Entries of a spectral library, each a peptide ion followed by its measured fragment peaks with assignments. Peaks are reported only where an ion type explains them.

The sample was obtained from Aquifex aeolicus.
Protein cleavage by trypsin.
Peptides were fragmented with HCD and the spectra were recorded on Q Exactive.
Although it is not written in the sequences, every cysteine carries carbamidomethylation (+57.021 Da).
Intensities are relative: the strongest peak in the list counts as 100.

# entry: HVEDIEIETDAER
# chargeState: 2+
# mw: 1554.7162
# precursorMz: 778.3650
175.119: 25 (y_1)
209.139: 74 (a_2)
237.134: 65 (b_2)
348.167: 14 (b_3-H2O)
375.198: 20 (y_3)
481.202: 18 (b_4)
720.325: 12 (y_6)
723.342: 11 (b_6)
962.448: 29 (y_8)
1075.530: 20 (y_9)
1190.553: 21 (y_10)
1319.595: 100 (y_11)
1418.659: 31 (y_12)
Probability: 99%

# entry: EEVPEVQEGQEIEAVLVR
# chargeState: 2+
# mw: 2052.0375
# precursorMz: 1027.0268
175.119: 14 (y_1)
199.107: 9 (internal PE-CO)
227.102: 43 (internal PE)
228.134: 5 (internal VQ)
231.097: 5 (a_2)
241.081: 5 (b_2-H2O)
258.108: 4 (internal QE)
259.092: 37 (b_2)
274.188: 6 (y_2)
326.170: 34 (internal EVP)
340.151: 5 (b_3-H2O)
357.178: 2 (internal EVQ)
358.160: 10 (b_3)
387.271: 23 (y_3)
437.202: 5 (b_4-H2O)
454.227: 19 (internal PEVQ)
455.219: 4 (b_4)
486.340: 8 (y_4)
557.377: 12 (y_5)
566.245: 5 (b_5-H2O)
583.271: 16 (internal PEVQE)
584.262: 10 (b_5)
640.295: 3 (internal PEVQEG)
665.311: 2 (b_6-H2O)
676.861: 3 (y_12-H2O(2+))
677.361: 3 (y_12-NH3(2+))
683.323: 8 (b_6)
685.871: 2 (y_12(2+))
686.423: 15 (y_6)
735.404: 2 (y_13(2+))
735.901: 3 (y_13(2+) isotope)
799.495: 11 (y_7)
811.374: 3 (b_7)
839.447: 9 (y_15-H2O(2+))
839.938: 17 (y_15-NH3(2+))
848.448: 100 (y_15(2+))
897.980: 9 (y_16(2+))
928.547: 17 (y_8)
940.425: 4 (b_8)
1056.611: 10 (y_9)
1096.613: 2 (y_10-NH3)
1113.625: 59 (y_10)
1225.654: 3 (y_11-NH3)
1242.671: 46 (y_11)
1352.711: 4 (y_12-H2O)
1370.724: 61 (y_12)
1469.794: 27 (y_13)
1598.842: 9 (y_14)
1695.892: 47 (y_15)
Probability: 99%